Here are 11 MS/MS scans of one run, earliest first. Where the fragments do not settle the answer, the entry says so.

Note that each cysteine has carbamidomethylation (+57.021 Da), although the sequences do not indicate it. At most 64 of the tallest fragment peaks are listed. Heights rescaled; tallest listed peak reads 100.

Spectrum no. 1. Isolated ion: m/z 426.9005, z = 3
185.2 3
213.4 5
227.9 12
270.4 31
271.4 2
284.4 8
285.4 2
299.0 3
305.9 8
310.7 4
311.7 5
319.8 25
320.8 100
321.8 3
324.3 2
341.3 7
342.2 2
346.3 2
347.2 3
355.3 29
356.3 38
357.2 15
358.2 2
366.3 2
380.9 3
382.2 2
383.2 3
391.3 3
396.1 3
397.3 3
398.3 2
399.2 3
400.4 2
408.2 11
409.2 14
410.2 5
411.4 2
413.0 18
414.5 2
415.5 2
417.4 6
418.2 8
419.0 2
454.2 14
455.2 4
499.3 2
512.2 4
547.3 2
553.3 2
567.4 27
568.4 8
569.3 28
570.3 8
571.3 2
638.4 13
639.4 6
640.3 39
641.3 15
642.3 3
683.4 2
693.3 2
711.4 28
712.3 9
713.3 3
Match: TRVPIAADGSYK via the M+1 peak
Assignment confidence: 99%
Intensity explained: 68% | Protein match: Intradiol ring-cleavage dioxygenases domain-containing protein (CHLRE_15g640600v5, A0A2K3CWM9)
Fragment ions:
* 320.8 = y6(2+)
* 640.3 = y6
* 356.3 = y7(2+)
* 355.3 = b7(2+)
* 711.4 = y7
* 569.3 = y5
* 567.4 = b5
* 319.8 = b6(2+)
* 413.0 = b8(2+) or y8(2+)
* 641.3 = y6 M+1
* 454.2 = y4
* 638.4 = b6
* 227.9 = b4(2+) or y4(2+)
* 712.3 = y7 M+1
* 570.3 = y5 M+1
* 568.4 = b5 M+1
* 639.4 = b6 M+1
* 455.2 = y4 M+1
* 397.3 = y3

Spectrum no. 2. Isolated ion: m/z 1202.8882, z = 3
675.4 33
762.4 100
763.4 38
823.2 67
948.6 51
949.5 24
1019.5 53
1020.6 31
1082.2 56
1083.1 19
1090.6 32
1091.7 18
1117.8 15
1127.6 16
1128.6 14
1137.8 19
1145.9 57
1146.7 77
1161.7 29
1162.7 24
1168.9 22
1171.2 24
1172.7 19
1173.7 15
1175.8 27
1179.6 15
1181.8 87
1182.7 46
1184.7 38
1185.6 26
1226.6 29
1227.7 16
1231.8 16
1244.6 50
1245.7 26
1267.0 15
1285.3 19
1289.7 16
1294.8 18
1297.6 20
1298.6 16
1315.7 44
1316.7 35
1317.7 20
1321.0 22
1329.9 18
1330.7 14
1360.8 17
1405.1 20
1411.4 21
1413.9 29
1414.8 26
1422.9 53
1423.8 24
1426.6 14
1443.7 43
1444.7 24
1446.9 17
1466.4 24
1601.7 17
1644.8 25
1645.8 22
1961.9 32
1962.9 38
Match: TSGPGNEAATSTAVAGAGTSDGTPSGN[Deamidated]GAAAAWSPTLCGK
Assignment confidence: 85%
Other contenders: TSGPGNEAATSTAVAGAGTSDGTPSGNGAAAAWSPTLCGK via the M+1 peak (5%)
Mass error: +7.0 ppm | Intensity explained: 58% | Protein match: Calponin-homology (CH) domain-containing protein (CHLRE_17g720500v5, A0A2K3CQA4)
Fragment ions (top candidate):
* 762.4 = y7
* 1181.8 = y26(2+)
* 1146.7 = y25(2+)
* 1422.9 = b33(2+)
* 1019.5 = y9
* 948.6 = y8
* 1244.6 = b14
* 1315.7 = b15
* 1443.7 = b17
* 1962.9 = b23 M+1
* 763.4 = y7 M+1
* 1316.7 = b15 M+1
* 675.4 = y6
* 1961.9 = b23
* 1090.6 = y10
* 1020.6 = y9 M+1
* 1161.7 = y11
* 1226.6 = b14-18
* 1245.7 = b14 M+1
* 949.5 = y8 M+1
* 1162.7 = y11 M+1
* 1297.6 = b15-18
* 1137.8 = y25-18(2+)
* 1091.7 = y10 M+1
* 1294.8 = b31(2+)
* 1601.7 = b19
* 1127.6 = b13-18
* 1289.7 = y13
* 1231.8 = y27(2+)
* 1227.7 = b14-18 M+1
* 1267.0 = y28(2+)
* 1128.6 = b13-18 M+1
* 1426.6 = b17-17

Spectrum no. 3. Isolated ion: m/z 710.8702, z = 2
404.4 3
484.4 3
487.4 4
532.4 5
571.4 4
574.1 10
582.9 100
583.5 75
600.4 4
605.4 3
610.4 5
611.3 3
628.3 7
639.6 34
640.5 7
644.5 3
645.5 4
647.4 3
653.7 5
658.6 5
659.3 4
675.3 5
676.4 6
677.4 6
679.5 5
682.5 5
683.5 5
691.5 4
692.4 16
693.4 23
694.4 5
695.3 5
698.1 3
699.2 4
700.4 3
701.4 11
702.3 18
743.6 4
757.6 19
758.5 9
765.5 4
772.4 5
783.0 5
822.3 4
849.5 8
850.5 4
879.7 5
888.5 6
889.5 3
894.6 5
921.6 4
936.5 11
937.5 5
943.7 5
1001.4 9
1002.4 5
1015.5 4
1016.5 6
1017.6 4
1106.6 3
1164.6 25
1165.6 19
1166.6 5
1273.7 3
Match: AALPMSFGLQEQK via the M+1 peak
Assignment confidence: 99%
Intensity explained: 46% | Protein match: Uncharacterized protein (CHLRE_04g217750v5, A0A2K3DTD7)
Fragment ions:
* 582.9 = y10(2+)
* 639.6 = y11(2+)
* 1164.6 = y10
* 1165.6 = y10 M+1
* 702.3 = y6
* 701.4 = precursor-18(2+)
* 936.5 = y8
* 849.5 = y7
* 628.3 = y5-17
* 1016.5 = b10
* 888.5 = b9
* 532.4 = y4
* 937.5 = y8 M+1
* 645.5 = y5
* 1017.6 = b10 M+1
* 571.4 = b6
* 850.5 = y7 M+1
* 889.5 = b9 M+1
* 1273.7 = b12
* 484.4 = b5

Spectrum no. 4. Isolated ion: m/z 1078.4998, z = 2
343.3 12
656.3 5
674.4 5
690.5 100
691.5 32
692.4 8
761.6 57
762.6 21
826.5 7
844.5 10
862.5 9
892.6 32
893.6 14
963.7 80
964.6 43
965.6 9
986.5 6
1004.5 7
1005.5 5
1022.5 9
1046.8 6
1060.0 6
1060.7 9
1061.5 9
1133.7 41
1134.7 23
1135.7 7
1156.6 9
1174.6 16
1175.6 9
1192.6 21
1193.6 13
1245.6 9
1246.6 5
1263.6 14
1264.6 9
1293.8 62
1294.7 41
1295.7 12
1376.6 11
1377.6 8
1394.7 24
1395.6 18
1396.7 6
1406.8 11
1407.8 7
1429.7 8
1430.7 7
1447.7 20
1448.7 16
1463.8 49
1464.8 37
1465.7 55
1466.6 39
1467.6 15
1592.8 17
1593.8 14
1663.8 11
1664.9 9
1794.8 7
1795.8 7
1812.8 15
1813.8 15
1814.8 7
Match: MGSTDAEGLCGIAMAPSYPVK via the M+1 peak
Assignment confidence: 99%
Intensity explained: 88% | Protein match: Uncharacterized protein (CHLRE_09g407700v5, A0A2K3DFE4)
Fragment ions:
* 690.5 = y6
* 963.7 = y9
* 1293.8 = y12
* 761.6 = y7
* 1465.7 = b15
* 1463.8 = y14
* 964.6 = y9 M+1
* 1133.7 = y11
* 1294.7 = y12 M+1
* 1466.6 = b15 M+1
* 1464.8 = y14 M+1
* 691.5 = y6 M+1
* 892.6 = y8
* 1394.7 = b14
* 1134.7 = y11 M+1
* 762.6 = y7 M+1
* 1192.6 = b12
* 1447.7 = b15-18
* 1395.6 = b14 M+1
* 1592.8 = y15
* 1448.7 = b15-18 M+1
* 1174.6 = b12-18
* 1813.8 = b18 M+1
* 1812.8 = b18
* 1593.8 = y15 M+1
* 893.6 = y8 M+1
* 1263.6 = b13
* 1193.6 = b12 M+1
* 343.3 = y3
* 1406.8 = y13
* 1376.6 = b14-18
* 1663.8 = y16
* 844.5 = b9-18
* 1245.6 = b13-18
* 1664.9 = y16 M+1
* 1022.5 = b10
* 1175.6 = b12-18 M+1
* 1264.6 = b13 M+1
* 862.5 = b9
* 1377.6 = b14-18 M+1
* 1407.8 = y13 M+1
* 1004.5 = b10-18
* 1794.8 = b18-18
* 1795.8 = b18-18 M+1
* 674.4 = b7-18

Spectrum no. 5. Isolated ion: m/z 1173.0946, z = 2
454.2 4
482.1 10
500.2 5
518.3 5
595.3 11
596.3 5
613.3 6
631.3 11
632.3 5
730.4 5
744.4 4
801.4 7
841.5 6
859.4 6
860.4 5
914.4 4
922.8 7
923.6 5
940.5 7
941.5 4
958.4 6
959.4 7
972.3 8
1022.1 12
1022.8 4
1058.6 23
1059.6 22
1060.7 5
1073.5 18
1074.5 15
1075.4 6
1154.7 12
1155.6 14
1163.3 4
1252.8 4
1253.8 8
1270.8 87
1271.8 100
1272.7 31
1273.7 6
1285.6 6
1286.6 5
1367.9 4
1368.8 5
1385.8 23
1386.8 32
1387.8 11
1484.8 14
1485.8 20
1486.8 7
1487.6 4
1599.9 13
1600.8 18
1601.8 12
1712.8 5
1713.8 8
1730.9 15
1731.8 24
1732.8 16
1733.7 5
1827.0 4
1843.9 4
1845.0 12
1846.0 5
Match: EGDVVIMDVDPDGSIAVLAGDKK via the M+2 peak
Assignment confidence: 99%
Intensity explained: 46% | Protein match: Clp ATPase C-terminal domain-containing protein (CHLRE_02g143307v5, A0A2K3E4J3)
Fragment ions:
* 1270.8 = y13
* 1385.8 = y14
* 1058.6 = y11
* 1073.5 = b10
* 1730.9 = y17
* 1074.5 = b10 M+1
* 1484.8 = y15
* 1155.6 = y12-18
* 1599.9 = y16
* 595.3 = b6-18
* 631.3 = y6
* 1713.8 = y17-17
* 1253.8 = y13-17
* 801.4 = y8
* 940.5 = b9-18
* 859.4 = b8
* 1285.6 = b12
* 613.3 = b6
* 958.4 = b9
* 841.5 = b8-18
* 1368.8 = y14-17
* 632.3 = y6 M+1
* 730.4 = y7
* 500.2 = b5
* 1712.8 = b17
* 518.3 = y5
* 1286.6 = b12 M+1
* 1252.8 = y13-18
* 1843.9 = y18
* 744.4 = b7
* 1827.0 = y18-17
* 1367.9 = y14-18
* 1163.3 = precursor-18(2+)

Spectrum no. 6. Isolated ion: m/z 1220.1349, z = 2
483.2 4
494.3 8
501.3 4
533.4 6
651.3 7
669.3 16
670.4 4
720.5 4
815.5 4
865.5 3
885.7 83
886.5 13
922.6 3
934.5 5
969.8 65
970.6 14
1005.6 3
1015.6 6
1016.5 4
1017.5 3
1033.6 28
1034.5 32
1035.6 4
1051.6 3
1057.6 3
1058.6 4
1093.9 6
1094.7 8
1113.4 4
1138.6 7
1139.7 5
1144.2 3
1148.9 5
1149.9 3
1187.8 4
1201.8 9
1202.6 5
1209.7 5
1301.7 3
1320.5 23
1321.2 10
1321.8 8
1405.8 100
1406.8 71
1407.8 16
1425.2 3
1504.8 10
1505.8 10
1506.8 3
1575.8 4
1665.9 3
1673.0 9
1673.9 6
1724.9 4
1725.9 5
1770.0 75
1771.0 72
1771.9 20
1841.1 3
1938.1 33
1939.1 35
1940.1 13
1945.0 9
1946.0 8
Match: AAASAEPAPPAVPVASESDLIAFTR via the M+1 peak
Assignment confidence: 99%
Intensity explained: 78% | Protein match: Uncharacterized protein (CHLRE_10g463700v5, A0A2K3DC35)
Fragment ions:
* 1405.8 = y13
* 885.7 = y17(2+)
* 1770.0 = y17
* 1771.0 = y17 M+1
* 1406.8 = y13 M+1
* 969.8 = y19(2+)
* 1939.1 = y19 M+1
* 1938.1 = y19
* 1034.5 = y9-17 or y20(2+)
* 1033.6 = b12
* 669.3 = b8
* 1504.8 = y14
* 1505.8 = y14 M+1
* 1673.0 = y16
* 1945.0 = b21
* 1201.8 = a14
* 494.3 = y4
* 1946.0 = b21 M+1
* 1138.6 = y10
* 651.3 = b8-18
* 1015.6 = b12-18
* 1673.9 = y16 M+1
* 1209.7 = y11
* 1139.7 = y10 M+1
* 934.5 = b11
* 1016.5 = b12-18 M+1
* 720.5 = y6
* 670.4 = b8 M+1
* 483.2 = b6-18
* 501.3 = b6
* 1051.6 = y9
* 922.6 = y8
* 1005.6 = a12
* 1841.1 = y18

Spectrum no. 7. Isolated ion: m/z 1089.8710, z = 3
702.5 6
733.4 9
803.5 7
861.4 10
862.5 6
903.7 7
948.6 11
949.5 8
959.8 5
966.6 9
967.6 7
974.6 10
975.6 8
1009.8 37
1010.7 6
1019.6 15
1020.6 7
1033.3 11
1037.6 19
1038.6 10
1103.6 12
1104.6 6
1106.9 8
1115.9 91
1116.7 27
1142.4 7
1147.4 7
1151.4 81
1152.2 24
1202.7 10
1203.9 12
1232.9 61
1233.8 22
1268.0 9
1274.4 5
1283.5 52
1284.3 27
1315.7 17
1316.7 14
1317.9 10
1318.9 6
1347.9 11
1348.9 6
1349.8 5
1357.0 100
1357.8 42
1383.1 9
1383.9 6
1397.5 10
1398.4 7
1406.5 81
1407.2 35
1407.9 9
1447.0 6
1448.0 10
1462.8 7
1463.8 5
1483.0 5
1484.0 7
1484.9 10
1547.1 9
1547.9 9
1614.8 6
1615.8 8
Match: GIEGVVFTYAPDGRPTGEAFVELQTEEAQR via the M+1 peak
Assignment confidence: 98%
Intensity explained: 66% | Protein match: RRM domain-containing protein (CHLRE_14g628100v5, A0A2K3CYH8)
Fragment ions:
* 1357.0 = y24(2+)
* 1115.9 = y20(2+)
* 1151.4 = y21(2+)
* 1406.5 = y25(2+)
* 1232.9 = y22(2+)
* 1283.5 = y23(2+)
* 1009.8 = y18(2+)
* 1037.6 = b10
* 1019.6 = b10-18
* 1203.9 = b23(2+)
* 1103.6 = y9
* 948.6 = b9-18
* 1033.3 = b20(2+)
* 1038.6 = b10 M+1
* 1202.7 = y10
* 861.4 = y7
* 974.6 = y8
* 1268.0 = b24(2+)
* 733.4 = y6
* 1547.1 = b29(2+)
* 966.6 = b9
* 1383.1 = b26(2+)
* 949.5 = b9-18 M+1
* 1462.8 = b14
* 1147.4 = b22(2+)
* 803.5 = b8
* 1020.6 = b10-18 M+1
* 1104.6 = y9 M+1
* 862.5 = y7 M+1
* 702.5 = b7
* 959.8 = b19(2+)
* 1463.8 = b14 M+1
* 1483.0 = b28(2+)

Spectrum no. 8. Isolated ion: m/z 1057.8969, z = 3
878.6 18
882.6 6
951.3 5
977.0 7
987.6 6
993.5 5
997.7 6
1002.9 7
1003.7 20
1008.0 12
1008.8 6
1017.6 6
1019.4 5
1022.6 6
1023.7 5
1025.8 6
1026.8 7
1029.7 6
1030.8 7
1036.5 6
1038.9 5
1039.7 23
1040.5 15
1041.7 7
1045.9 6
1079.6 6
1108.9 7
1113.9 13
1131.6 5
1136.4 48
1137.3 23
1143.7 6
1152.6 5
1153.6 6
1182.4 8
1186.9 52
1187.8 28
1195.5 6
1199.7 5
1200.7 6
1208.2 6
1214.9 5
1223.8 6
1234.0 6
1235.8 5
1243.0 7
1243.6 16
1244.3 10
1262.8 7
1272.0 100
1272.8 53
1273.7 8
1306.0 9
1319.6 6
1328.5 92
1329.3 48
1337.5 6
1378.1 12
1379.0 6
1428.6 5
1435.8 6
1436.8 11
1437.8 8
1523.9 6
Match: VDTTVLGLTPEEAAEKPYIASMGIYVFKK via the M+1 peak
Assignment confidence: 90%
Intensity explained: 41% | Protein match: Glucose-1-phosphate adenylyltransferase (CHLRE_13g567950v5, A0A2K3CZF3)
Fragment ions:
* 1272.0 = y23(2+)
* 1328.5 = y24(2+)
* 1186.9 = y21(2+)
* 1136.4 = y20(2+)
* 878.6 = y15-18(2+)
* 1243.6 = y22(2+)
* 1378.1 = y25(2+)
* 1244.3 = b24(2+)
* 1143.7 = y10

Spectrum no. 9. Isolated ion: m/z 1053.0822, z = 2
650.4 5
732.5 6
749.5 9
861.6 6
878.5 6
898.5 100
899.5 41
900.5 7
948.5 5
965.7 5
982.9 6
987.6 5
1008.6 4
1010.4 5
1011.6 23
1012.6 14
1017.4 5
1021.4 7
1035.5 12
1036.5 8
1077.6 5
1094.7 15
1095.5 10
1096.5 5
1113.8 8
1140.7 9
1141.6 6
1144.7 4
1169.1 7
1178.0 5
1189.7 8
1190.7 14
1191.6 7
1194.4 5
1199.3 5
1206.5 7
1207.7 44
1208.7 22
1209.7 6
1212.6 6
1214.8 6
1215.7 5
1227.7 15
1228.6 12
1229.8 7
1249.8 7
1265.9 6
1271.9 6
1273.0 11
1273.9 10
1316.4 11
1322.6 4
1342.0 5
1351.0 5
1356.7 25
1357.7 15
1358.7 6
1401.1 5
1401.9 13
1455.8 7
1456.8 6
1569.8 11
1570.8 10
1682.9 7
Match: PLLVLNVESELPGGAAEAAVR
Assignment confidence: 90%
Mass error: -1.4 ppm | Intensity explained: 67% | Protein match: phosphoglucomutase (alpha-D-glucose-1,6-bisphosphate-dependent) (CHLRE_03g144707v5, A0A2K3DV69) | Termini: one end was not made by the enzyme
Fragment ions:
* 898.5 = y10
* 1207.7 = b11
* 899.5 = y10 M+1
* 1356.7 = y14
* 1011.6 = y11
* 1208.7 = b11 M+1
* 1094.7 = b10
* 1357.7 = y14 M+1
* 1227.7 = y13
* 1012.6 = y11 M+1
* 1190.7 = b11-17
* 1228.6 = y13 M+1
* 1569.8 = y16
* 1570.8 = y16 M+1
* 1095.5 = b10 M+1
* 1140.7 = y12
* 749.5 = b7
* 1189.7 = b11-18
* 1191.6 = b11-17 M+1
* 1682.9 = y17
* 1455.8 = y15
* 878.5 = b8
* 1141.6 = y12 M+1
* 861.6 = b8-17
* 1456.8 = y15 M+1
* 732.5 = b7-17
* 650.4 = b6
* 965.7 = b9
* 1077.6 = b10-17

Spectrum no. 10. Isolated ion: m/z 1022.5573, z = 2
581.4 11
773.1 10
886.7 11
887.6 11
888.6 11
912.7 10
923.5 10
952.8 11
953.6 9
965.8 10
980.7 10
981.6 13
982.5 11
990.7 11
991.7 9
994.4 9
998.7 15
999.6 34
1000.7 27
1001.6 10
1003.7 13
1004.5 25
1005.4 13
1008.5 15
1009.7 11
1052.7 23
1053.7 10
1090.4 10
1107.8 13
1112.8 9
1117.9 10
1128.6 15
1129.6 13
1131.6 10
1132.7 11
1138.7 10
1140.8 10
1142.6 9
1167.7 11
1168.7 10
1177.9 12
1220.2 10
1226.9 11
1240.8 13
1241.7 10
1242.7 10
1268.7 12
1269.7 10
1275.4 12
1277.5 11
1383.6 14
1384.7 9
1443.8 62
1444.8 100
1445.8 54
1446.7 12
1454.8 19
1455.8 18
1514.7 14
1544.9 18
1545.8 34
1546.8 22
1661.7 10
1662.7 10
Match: ASLLLTPSQLMQSAAAAAAAR via the M+2 peak
Assignment confidence: 35%
Other contenders: ASLLLTPSQ[Deamidated]LMQSAAAAAAAR via the M+1 peak (10%); SDFLQALESLLERPGGRR (5%); other (50%)
Fragment ions (top candidate):
* 1443.8 = y15
* 1544.9 = y16
* 581.4 = b6-18
* 1131.6 = y12
* 773.1 = y16(2+)
* 1138.7 = b11-17

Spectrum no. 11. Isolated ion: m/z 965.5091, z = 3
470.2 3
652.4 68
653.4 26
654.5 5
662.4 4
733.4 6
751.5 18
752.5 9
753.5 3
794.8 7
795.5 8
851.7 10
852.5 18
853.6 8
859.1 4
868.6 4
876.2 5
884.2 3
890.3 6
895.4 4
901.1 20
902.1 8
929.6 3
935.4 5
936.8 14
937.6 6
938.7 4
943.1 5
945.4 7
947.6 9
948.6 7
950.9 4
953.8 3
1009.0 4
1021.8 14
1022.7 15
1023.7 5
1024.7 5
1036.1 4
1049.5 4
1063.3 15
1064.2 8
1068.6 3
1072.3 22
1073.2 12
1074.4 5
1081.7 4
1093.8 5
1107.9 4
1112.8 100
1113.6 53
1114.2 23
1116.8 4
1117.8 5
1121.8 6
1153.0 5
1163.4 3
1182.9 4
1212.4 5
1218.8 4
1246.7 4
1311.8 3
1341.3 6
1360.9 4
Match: SGDGAALDATCEQLQALVAGLTVPPALVR via the M+1 peak
Assignment confidence: 90%
Intensity explained: 56% | Protein match: CBM20 domain-containing protein (CHLRE_17g719900v5, A0A2K3CQ83)
Fragment ions:
* 1112.8 = b23-18(2+)
* 652.4 = y6
* 653.4 = y6 M+1
* 1072.3 = b22(2+)
* 901.1 = b18(2+)
* 852.5 = y8
* 751.5 = y7
* 1022.7 = y10
* 1063.3 = b22-18(2+)
* 1021.8 = b21(2+)
* 936.8 = b19(2+)
* 851.7 = b17(2+)
* 752.5 = y7 M+1
* 947.6 = y9-18
* 853.6 = y8 M+1
* 1093.8 = y11
* 1023.7 = y10 M+1
* 1068.6 = y20(2+)

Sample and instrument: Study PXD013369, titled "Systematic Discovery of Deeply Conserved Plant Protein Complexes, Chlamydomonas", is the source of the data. Species sampled: Chlamydomonas reinhardtii. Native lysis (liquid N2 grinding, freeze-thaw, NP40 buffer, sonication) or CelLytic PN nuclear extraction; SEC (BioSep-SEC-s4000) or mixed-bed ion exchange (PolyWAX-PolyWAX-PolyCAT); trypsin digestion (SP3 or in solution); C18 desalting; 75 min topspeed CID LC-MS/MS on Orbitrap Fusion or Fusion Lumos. Protein cleavage by trypsin. MS/MS fragmentation: CID. Fragment m/z values are accurate only to about 0.5.